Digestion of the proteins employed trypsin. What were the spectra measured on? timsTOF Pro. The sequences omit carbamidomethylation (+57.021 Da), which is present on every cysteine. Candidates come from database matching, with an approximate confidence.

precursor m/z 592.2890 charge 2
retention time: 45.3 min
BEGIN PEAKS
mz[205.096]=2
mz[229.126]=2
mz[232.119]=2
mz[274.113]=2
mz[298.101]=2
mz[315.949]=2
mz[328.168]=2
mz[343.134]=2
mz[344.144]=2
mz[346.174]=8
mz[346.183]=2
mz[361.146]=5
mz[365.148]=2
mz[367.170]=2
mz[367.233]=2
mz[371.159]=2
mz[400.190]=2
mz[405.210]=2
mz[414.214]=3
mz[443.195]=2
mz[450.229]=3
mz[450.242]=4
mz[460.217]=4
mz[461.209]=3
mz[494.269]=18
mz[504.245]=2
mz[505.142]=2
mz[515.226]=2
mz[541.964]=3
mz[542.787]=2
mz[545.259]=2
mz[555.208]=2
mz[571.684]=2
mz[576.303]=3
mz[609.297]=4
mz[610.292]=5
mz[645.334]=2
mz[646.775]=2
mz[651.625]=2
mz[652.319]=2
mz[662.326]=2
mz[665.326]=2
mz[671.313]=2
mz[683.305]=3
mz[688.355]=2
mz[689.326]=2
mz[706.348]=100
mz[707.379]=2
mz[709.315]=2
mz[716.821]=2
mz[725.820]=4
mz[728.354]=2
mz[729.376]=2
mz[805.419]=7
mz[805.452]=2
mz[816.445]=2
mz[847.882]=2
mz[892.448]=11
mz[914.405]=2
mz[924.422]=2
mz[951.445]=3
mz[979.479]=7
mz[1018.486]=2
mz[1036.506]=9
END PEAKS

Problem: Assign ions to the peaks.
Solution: y4+ = 494.269; y5+ +D = 609.297; y6+ +P = 706.348; y7+ +V = 805.419; y8+ +S = 892.448; y9+ +S = 979.479; y10+ +G = 1036.506; b2+ +FG = 205.096; y6-NH3+ = 689.326; y10-H2O+ = 1018.486; b4-H2O+ = 361.146; b5-H2O+ = 460.217

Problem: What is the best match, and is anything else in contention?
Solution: FGSSVPDATFR
Match confidence: secure

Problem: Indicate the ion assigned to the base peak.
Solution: That's y6+ at m/z 706.348, in other words the last 6 residues (PDATFR), charge 1+.